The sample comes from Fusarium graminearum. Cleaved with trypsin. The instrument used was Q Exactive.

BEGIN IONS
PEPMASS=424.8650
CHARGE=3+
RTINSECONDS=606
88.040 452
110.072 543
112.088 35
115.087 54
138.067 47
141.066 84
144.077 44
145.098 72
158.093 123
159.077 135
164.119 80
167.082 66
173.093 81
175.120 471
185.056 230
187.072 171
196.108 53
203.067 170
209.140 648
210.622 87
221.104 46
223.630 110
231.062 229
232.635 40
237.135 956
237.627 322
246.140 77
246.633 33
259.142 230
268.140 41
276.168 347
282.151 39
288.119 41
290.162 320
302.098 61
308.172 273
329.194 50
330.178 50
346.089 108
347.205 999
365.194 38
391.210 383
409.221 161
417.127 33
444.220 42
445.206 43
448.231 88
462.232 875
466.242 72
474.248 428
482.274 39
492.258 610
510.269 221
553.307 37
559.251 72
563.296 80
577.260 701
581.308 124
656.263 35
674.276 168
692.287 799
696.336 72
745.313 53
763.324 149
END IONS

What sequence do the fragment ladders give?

Precursor neutral mass is 1271.573 Da (m/z 424.8650, charge state 3+).

y ladder (C-terminus first), start = water + proton (19.018):
y1 175.120: +156.102 = R
y2 276.168: +101.048 = T
y3 347.205: +71.037 = A
y4 462.232: +115.027 = D
y5 577.260: +115.028 = D
y6 692.287: +115.027 = D
y7 763.324: +71.037 = A
From the final y ion to the full peptide (MH+): 509.26 = a stretch that the mass alone does not identify

b ladder as read from the N-terminus, with a proton (1.007) as the base:
b2 237.135: +236.128 = a gap that fits H + V (order open)
b3 308.172: +71.037 = A
b4 409.221: +101.049 = T
b5 510.269: +101.048 = T
b6 581.308: +71.039 = A
b7 696.336: +115.028 = D

Reading, N- to C-terminus: [236.128 Da]ATTADDDATR (unresolved stretches are given as masses).

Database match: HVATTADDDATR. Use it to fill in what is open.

236.128: HV, 236.127 by calculation
Whole peptide: calculated 1271.574 Da, measured 1271.573.

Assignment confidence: 99%
Fragment ions:
immonium D	88.040
immonium H	110.072
immonium R-NH3	112.088
AT-CO internal	145.098
y1-NH3	158.093
AD-CO internal	159.077
AT internal	173.093
y1	175.120
AD internal	187.072
b4-H2O^2+	196.108
DD-CO internal	203.067
a2	209.140
DD internal	231.062
b2	237.135
b5-H2O^2+	246.633
y2-NH3	259.142
y2	276.168
b6-H2O^2+	282.151
TAD internal	288.119
b3-H2O	290.162
ADD internal	302.098
b3	308.172
y3-H2O	329.194
y3-NH3	330.178
DDD internal	346.089
y3	347.205
b4-H2O	391.210
b4	409.221
ADDD internal	417.127
y4-H2O	444.220
y4-NH3	445.206
y4	462.232
a5	482.274
b5-H2O	492.258
b5	510.269
a6	553.307
y5-H2O	559.251
b6-H2O	563.296
y5	577.260
b6	581.308
y6-H2O	674.276
y6	692.287
b7	696.336
y7-H2O	745.313
y7	763.324